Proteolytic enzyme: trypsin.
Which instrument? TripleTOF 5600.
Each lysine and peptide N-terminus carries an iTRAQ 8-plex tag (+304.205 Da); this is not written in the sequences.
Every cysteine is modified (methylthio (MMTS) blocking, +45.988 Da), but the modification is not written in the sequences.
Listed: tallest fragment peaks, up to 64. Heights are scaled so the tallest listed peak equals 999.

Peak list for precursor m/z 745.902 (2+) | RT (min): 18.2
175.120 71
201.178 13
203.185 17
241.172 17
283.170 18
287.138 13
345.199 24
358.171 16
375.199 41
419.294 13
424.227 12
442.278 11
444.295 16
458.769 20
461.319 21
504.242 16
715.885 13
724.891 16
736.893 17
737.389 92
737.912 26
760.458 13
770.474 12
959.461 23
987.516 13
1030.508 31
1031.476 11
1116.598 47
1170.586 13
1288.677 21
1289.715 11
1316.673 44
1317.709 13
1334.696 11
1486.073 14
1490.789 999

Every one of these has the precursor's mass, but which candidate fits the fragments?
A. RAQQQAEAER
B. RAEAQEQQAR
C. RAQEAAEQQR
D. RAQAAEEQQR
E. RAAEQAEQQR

Selected: A, RAQQQAEAER. Matched ions (b and y): 9 for A, 5 for B, 5 for C, 5 for D and 5 for E.

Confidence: near certain, 99%
Fragment ions: p-NH3^2 at 737.389, y1 at 175.120, b7 at 1116.598, b9 at 1316.673, y3 at 375.199, y9 at 1030.508, y8 at 959.461, b1 at 461.319, b5^2 at 458.769, p-H2O^2 at 736.893, y3-NH3 at 358.171, y4 at 504.242, y2-NH3 at 287.138